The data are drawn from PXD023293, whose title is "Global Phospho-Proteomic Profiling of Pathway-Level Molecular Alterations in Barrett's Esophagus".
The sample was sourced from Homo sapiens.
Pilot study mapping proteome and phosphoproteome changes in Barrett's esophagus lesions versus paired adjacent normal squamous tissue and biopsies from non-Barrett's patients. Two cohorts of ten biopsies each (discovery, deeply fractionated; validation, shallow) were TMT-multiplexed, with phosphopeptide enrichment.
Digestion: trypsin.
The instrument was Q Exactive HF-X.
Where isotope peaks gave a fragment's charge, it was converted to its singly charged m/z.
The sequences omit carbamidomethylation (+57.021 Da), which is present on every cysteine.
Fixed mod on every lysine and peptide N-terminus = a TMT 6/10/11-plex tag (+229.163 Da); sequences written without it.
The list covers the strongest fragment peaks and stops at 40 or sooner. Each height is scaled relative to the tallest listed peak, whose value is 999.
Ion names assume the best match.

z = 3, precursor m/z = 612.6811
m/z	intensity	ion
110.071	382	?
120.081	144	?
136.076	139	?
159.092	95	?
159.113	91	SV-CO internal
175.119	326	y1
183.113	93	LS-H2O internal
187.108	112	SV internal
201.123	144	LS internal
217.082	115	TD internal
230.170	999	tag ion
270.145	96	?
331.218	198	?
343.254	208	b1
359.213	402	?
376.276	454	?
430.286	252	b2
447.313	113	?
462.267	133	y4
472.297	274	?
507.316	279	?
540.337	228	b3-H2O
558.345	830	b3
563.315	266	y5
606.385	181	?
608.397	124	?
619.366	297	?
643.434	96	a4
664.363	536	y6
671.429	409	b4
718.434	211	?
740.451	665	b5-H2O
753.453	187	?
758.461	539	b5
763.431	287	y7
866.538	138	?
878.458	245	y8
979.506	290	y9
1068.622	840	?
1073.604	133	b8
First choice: LSQLSVTDVTTSSLR
Confidence: almost certain
Other contenders: none close
Mass error: +0.6 ppm
Backbone bonds with an ion: 12 of 14